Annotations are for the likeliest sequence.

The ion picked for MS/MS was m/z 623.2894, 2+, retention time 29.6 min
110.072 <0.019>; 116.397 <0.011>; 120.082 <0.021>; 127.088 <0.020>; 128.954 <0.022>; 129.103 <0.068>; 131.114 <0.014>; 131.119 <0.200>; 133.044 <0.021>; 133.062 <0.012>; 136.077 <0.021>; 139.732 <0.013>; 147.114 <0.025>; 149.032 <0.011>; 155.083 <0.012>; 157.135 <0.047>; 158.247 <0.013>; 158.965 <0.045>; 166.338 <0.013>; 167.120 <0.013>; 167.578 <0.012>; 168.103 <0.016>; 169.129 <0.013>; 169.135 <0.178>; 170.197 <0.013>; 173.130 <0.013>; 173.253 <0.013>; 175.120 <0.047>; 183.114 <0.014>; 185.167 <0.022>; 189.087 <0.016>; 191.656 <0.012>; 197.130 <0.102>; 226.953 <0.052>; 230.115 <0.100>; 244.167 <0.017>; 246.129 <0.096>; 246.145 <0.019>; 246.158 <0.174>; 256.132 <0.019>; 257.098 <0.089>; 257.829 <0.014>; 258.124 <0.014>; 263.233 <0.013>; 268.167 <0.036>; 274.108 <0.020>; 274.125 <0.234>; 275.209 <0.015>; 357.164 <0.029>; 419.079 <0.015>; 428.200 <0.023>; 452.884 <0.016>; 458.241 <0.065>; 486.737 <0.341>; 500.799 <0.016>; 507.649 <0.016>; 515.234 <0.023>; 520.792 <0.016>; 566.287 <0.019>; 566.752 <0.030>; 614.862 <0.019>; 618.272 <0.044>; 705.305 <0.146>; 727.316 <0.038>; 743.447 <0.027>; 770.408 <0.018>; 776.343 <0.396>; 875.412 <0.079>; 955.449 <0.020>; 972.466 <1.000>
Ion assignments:
- y1+ +R, 175.120
- y2+ +A, 246.158
- y4+ +PD, 458.241
- y5+ +C[+57.0215], 618.272
- y6+ +S, 705.305
- y7+ +A, 776.343
- y8+ +V, 875.412
- y9+ +P, 972.466
- y9++, 486.737
- y10++ +C[+57.0215], 566.752
- b2+ +LC[+57.0215], 274.125
- a2+, 246.129
- int. PV-CO, 169.135
- int. PV, 197.130
- int. PVA, 268.167
- int. C[+57.0215]PV, 357.164
- int. C[+57.0215]PVA, 428.200
- int. PVASC[+57.0215], 515.234
- immonium C(cam), 133.044
Possible sequences:
* LC[+57.0215]PVASC[+57.0215]PDAR, 99%
Molecular formula: C50H84N16O17S2; Cleavages seen: 9 of 10; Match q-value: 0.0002; Species: Homo sapiens; Observed mass: 1244.564 Da; Order not fixed by the main ion series: P8-D9

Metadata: Taxon: Homo sapiens. Experimental condition: strain: HEK293T; material: cells. Cleavage enzyme: trypsin. For these measurements the instrument was Orbitrap Fusion Lumos.